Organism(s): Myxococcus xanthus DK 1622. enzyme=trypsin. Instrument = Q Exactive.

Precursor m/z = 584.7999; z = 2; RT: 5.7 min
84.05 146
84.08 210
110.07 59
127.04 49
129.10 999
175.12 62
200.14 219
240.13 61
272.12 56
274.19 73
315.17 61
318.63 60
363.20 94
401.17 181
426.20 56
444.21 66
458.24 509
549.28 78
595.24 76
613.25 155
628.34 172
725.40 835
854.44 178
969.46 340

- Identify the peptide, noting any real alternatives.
  AKDEPPTSPAR (confidence 99%)

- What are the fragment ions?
  - 84.05: immonium E-H2O
- 84.08: immonium K-NH3
- 175.12: y1
- 200.14: b2
- 315.17: b3
- 363.20: y7++
- 426.20: b4-H2O
- 444.21: b4
- 549.28: y10++
- 628.34: y6
- 725.40: y7
- 854.44: y8
- 969.46: y9

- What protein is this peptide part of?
  Lipoprotein (MXAN_1539, Q1DC33), residues 240 to 250.

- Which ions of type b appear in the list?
  b2, b3 and b4.